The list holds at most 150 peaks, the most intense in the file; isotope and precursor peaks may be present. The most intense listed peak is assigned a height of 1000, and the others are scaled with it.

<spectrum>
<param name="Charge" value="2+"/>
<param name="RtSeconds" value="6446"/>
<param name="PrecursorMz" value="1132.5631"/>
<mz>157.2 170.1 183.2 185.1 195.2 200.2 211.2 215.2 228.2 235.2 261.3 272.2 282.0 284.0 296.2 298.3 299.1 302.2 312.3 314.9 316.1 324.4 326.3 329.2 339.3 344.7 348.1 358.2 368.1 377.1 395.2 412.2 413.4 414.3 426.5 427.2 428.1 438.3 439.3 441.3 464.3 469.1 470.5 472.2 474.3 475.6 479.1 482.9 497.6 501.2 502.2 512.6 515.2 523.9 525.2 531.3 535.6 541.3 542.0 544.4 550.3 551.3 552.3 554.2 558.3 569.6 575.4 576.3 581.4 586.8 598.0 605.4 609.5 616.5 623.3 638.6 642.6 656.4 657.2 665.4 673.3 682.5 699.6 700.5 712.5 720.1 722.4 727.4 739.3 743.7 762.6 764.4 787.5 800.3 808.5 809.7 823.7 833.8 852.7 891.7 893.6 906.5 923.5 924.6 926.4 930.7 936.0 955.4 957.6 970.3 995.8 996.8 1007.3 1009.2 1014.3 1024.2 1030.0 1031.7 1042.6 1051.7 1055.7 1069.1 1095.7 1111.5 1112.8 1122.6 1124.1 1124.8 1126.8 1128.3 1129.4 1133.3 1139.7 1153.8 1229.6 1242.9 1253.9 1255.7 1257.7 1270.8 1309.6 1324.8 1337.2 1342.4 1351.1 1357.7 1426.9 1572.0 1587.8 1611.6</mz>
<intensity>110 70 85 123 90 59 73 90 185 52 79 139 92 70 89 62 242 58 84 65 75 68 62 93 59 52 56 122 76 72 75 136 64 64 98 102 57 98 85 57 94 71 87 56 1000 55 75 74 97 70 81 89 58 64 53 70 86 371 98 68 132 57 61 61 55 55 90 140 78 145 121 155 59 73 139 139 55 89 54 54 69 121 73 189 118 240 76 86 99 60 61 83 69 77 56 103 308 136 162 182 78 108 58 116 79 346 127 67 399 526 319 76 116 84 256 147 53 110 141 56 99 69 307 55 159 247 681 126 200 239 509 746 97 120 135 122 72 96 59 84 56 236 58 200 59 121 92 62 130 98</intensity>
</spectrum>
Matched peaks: y4 = 474.3; y5 = 575.4; y7 = 823.7; y8 = 924.6; y9 = 995.8; b2 = 185.1; b3 = 298.3; b5 = 541.3; b6 = 727.4; a6 = 699.6; parent-H2O 2+ = 1124.1; y9 isotope = 996.8
Proposed peptide: ALIDQWLDWQATTFTPAMR
Est. probability: 99%
Formula: C104H154N26O29S; Monoisotopic mass: 2263.1096 Da; Precursor mass error: +0.9 ppm; Bond coverage: 9 of 18; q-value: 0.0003

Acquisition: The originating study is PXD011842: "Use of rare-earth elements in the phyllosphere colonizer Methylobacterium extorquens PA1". Species sampled: Methylorubrum extorquens PA1. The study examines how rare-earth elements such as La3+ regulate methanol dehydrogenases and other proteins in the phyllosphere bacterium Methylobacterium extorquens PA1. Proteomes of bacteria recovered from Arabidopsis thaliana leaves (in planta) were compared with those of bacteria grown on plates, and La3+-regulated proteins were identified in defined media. Conditions of this sample: strain: PA1; material: bacterial cells. Protease for the digest: trypsin. Setup: Orbitrap Fusion, HCD. Fragments were measured at unit resolution, so match them within 0.5 m/z.